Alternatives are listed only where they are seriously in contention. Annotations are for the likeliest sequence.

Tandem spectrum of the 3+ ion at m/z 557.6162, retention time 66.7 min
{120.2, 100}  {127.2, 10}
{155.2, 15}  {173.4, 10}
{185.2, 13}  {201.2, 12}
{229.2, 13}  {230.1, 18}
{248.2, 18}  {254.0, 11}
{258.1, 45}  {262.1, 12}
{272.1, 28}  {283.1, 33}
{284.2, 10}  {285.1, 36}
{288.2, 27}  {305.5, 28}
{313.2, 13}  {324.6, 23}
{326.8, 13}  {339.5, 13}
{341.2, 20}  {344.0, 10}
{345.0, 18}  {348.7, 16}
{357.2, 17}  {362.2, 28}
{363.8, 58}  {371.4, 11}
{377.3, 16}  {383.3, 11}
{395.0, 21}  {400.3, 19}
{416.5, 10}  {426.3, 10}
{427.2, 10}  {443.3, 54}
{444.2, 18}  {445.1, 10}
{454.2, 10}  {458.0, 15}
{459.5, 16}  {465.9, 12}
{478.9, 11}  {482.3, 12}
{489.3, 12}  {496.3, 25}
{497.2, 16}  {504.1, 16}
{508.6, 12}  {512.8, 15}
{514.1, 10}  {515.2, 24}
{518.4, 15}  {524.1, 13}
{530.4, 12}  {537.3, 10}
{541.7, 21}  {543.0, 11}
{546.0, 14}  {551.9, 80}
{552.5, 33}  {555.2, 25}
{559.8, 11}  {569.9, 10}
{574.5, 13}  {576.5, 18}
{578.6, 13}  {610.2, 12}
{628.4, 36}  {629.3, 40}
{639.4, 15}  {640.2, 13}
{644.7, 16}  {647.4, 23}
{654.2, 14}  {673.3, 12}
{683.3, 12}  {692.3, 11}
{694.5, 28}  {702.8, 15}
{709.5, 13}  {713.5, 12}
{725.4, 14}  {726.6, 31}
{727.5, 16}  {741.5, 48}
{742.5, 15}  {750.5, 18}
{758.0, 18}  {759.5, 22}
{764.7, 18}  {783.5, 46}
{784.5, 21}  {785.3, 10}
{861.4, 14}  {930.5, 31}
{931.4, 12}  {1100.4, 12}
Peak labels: 248.2 is y2 | 482.3 is y4 | 629.3 is y5 | 726.6 is y6 | 363.8 is y6 2+ | 783.5 is y7 | 930.5 is y8 | 465.9 is y8 2+ | 285.1 is b2 | 258.1 is b4 2+ | 628.4 is b5 | 741.5 is b6 | 371.4 is b6 2+ | 496.3 is b4-H2O | 551.9 is prec-H2O 3+ | 120.2 is imm(F) | 727.5 is y6 13C | 742.5 is b6 13C | 784.5 is y7 13C | 931.4 is y8 13C
Candidate: HFQTNIFGPFYATK (confidence 0.99)
Modified residues: none | Formula: C81H111N19O20 | Calculated mass: 1669.8253 Da | Precursor error: +0.9 ppm | Share of listed intensity explained: 35% | Precursor neutral mass: 1669.827 Da

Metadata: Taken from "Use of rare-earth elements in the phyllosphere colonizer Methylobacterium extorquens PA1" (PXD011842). The sample was obtained from Methylorubrum extorquens PA1. Sample details: strain: PA1; material: bacterial cells; setting: in planta (Arabidopsis thaliana phyllosphere). Digestion enzyme: trypsin. These are HCD spectra acquired on Orbitrap Fusion. MS2 resolution: low (0.5 m/z tolerance).